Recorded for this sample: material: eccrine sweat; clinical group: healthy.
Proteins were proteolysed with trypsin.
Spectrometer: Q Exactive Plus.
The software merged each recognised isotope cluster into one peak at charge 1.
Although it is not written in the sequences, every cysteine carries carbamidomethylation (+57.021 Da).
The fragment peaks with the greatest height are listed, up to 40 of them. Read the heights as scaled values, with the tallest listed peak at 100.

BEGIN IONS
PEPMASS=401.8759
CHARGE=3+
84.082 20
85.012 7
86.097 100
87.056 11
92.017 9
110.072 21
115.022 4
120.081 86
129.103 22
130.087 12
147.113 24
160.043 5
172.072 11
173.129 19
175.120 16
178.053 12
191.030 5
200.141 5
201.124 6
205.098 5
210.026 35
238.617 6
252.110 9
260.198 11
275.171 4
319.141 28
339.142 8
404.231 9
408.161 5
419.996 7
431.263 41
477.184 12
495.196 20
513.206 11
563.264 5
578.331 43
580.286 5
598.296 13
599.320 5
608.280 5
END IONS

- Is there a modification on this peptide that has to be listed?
  The answer is no.

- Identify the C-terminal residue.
  Lysine, K.

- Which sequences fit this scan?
  GGHSSSLFGNIK (confidence 0.99)

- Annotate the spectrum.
  immonium K-NH3	84.082
immonium L/I	86.097
a2	87.056
immonium H	110.072
immonium F	120.081
y1-H2O	129.103
y1-NH3	130.087
y1	147.113
int. GN	172.072
int. SL-CO	173.129
int. SL	201.124
int. FG	205.098
b3	252.110
y2	260.198
int. FGN	319.141
b4	339.142
b5-H2O	408.161
y4	431.263
b6-H2O	495.196
b6	513.206
y5	578.331
b7-H2O	608.280